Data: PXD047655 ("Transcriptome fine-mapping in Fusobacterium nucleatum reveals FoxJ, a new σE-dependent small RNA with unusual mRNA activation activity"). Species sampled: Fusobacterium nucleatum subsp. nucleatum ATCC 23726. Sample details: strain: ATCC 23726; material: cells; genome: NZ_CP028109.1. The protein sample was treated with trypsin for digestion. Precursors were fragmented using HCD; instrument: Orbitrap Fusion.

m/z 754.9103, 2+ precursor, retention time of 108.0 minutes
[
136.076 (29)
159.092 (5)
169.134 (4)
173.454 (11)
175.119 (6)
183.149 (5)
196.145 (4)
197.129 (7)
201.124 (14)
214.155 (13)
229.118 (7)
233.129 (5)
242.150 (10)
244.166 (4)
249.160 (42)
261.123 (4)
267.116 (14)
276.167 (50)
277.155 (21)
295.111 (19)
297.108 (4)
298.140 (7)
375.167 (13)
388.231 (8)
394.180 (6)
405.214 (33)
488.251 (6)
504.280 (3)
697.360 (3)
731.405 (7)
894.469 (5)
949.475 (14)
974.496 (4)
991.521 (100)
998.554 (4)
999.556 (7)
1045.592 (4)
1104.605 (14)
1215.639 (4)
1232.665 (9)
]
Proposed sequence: YIQIPYNILDTR
Confidence: 0.99
Mods: none | Calculated monoisotopic mass: 1507.8035 Da | Error: +1.7 ppm | Explained intensity: 75% | Cleavages seen: 8 of 11 | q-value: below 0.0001 | Protein: Oxidoreductase, aldo/keto reductase family protein (HMPREF0397_1947, D5RFG2)
Ion assignments:
- Imm-Y, 136.076
- y1, 175.119
- int(LD-28), 201.124
- int(IQ-28), 214.155
- int(LD), 229.118
- int(PY-28), 233.129
- int(IQ), 242.150
- a2, 249.160
- int(PY), 261.123
- y2, 276.167
- b2, 277.155
- int(PYN), 375.167
- b3, 405.214
- int(IPYN), 488.251
- y4, 504.280
- y6, 731.405
- y7, 894.469
- y8-17, 974.496
- y8, 991.521
- y9, 1104.605
- b10-18, 1215.639
- y10, 1232.665